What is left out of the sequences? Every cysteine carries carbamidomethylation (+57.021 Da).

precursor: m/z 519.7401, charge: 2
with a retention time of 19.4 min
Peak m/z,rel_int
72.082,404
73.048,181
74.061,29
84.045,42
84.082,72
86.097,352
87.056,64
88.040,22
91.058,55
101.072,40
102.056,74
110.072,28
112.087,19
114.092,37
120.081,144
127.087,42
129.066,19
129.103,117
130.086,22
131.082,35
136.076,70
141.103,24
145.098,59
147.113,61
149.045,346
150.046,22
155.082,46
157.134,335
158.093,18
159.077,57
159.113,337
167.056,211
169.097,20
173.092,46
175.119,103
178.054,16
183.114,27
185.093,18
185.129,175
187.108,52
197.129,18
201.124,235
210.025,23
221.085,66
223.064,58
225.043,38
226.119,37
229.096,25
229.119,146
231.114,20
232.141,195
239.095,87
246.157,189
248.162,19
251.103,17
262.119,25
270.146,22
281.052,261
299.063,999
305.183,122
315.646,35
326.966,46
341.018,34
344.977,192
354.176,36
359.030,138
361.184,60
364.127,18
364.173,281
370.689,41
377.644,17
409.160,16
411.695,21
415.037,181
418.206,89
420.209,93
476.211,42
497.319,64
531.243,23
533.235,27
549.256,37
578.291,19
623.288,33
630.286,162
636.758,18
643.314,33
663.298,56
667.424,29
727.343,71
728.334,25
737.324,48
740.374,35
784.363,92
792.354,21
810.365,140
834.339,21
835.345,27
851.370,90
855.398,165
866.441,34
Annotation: [(147.113, "y1+ +K"), (248.162, "y2+ +T"), (305.183, "y3+ +G"), (420.209, "y4+ +D"), (549.256, "y5+ +E"), (663.298, "y6+ +N"), (810.365, "y7+ +F"), (229.119, "b2+ +VE"), (129.103, "y1-H2O+"), (130.086, "y1-NH3+"), (531.243, "y5-H2O+"), (792.354, "y7-H2O+"), (201.124, "a2+"), (72.082, "imm(V)"), (74.061, "imm(T)"), (84.045, "imm(E-H2O)"), (84.082, "imm(K-NH3)"), (87.056, "imm(N)"), (88.040, "imm(D)"), (102.056, "imm(E)"), (120.081, "imm(F)")]
First choice: VEFNEDGTK, very high
Calculated monoisotopic mass: 1037.4666 Da
Share of listed intensity explained: 21%
Backbone bonds with an ion: 7 of 8
Precursor neutral mass: 1037.466 Da
Residues the ladder does not order: V1-E2

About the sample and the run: Organism: Fusarium graminearum. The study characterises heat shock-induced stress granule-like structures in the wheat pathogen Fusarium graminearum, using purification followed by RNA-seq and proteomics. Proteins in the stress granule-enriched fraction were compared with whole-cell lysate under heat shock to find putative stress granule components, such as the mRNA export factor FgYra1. Experimental condition: extract: stress granule-enriched fraction. Digestion was done with trypsin. The measurements were made on Q Exactive.